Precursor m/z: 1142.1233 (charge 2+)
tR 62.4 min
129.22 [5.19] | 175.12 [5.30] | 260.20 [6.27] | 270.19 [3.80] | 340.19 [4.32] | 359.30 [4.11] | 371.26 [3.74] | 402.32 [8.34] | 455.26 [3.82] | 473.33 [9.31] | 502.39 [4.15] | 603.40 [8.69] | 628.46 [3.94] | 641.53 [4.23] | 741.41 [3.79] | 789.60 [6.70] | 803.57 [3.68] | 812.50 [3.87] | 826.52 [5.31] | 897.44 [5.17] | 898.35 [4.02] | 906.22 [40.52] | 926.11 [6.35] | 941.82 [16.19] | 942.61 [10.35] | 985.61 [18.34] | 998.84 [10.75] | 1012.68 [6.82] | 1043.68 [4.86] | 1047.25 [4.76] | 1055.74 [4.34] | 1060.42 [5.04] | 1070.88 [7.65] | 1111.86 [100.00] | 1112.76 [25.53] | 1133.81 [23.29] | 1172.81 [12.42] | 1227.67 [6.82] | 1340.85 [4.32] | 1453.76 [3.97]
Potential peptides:
- SSINAPQNMLNKPVSVTLELK (high)
Calculated mass: 2282.2304 Da | Explained intensity: 41% | Bond coverage: 12 of 20 | Neutral mass: 2282.232 Da
Peak annotations: y16^2 906.22, y9 985.61, y17^2 941.82, y18^2 998.84, b5 473.33, y5 603.40, b4 402.32, y11 1227.67, b19^2 1012.68, y7 789.60, b2 175.12, y1-H2O 129.22, y12 1340.85, y4 502.39, y13-H2O 1453.76, b8 812.50, b5-H2O 455.26, b3-H2O 270.19, y3-H2O 371.26

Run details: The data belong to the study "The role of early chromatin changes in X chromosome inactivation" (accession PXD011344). Species: Mus musculus. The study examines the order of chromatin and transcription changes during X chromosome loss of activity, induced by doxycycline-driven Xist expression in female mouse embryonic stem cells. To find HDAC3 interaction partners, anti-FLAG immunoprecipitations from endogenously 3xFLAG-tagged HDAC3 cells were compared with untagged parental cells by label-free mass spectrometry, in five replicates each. Sample conditions: strain: TX1072 female embryonic stem cell line or derived clone; material: embryonic stem cell nuclear extract; extract: anti-FLAG immunoprecipitation, on-bead digest. The digest was prepared with trypsin. The mass spectrometer used was Orbitrap Fusion, with HCD as the fragmentation method. Fragments were measured at unit resolution, so match them within 0.5 m/z.